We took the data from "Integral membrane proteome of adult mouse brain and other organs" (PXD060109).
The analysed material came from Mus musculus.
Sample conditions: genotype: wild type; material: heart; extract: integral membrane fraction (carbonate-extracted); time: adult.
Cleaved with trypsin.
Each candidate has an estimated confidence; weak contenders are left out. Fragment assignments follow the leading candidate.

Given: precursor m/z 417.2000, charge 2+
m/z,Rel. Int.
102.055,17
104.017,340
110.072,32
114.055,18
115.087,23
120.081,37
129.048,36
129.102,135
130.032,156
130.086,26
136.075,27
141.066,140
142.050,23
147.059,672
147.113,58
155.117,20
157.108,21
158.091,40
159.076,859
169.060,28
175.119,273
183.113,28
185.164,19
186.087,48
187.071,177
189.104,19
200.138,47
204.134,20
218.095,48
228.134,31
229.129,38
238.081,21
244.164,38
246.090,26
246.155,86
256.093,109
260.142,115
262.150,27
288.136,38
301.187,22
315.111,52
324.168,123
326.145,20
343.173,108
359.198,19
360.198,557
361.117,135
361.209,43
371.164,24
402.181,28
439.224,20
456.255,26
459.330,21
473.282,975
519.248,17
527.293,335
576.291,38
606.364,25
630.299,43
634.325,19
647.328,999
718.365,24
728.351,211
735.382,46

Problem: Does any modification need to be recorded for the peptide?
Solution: Yes, this peptide has propionamide on C3.

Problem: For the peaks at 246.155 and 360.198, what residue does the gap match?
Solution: The match is asparagine (N): gap 114.043, residue mass 114.043.

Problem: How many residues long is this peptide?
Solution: The peptide is 7 residues long.

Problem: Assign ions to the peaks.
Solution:
* 175.119 = y1 +R
* 246.155 = y2 +A
* 360.198 = y3 +N
* 473.282 = y4 +L
* 647.328 = y5 +C[Propionamide]
* 324.168 = y5^2
* 718.365 = y6 +A
* 187.071 = b2 +DA
* 361.117 = b3 +C[Propionamide]
* 157.108 = y1-18
* 158.091 = y1-17
* 229.129 = y2-17
* 343.173 = y3-17
* 456.255 = y4-17
* 630.299 = y5-17
* 169.060 = b2-18
* 159.076 = a2
* 186.087 = int(NA)
* 200.138 = int(LN-28)
* 218.095 = int(AC[Propionamide]-28)
* 228.134 = int(LN)
* 246.090 = int(AC[Propionamide])
* 260.142 = int(C[Propionamide]L-28)
* 288.136 = int(C[Propionamide]L)
* 402.181 = int(C[Propionamide]LN)

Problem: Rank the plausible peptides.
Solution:
- DAC[Propionamide]LNAR - 90%

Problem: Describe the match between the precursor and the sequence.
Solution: The calculated m/z is 417.2003, so the error is -0.8 ppm.

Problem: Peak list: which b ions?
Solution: b2 and b3.

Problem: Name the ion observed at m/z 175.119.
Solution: The peak at m/z 175.119 is the ion y1, which here means the last residue (R), charge 1+.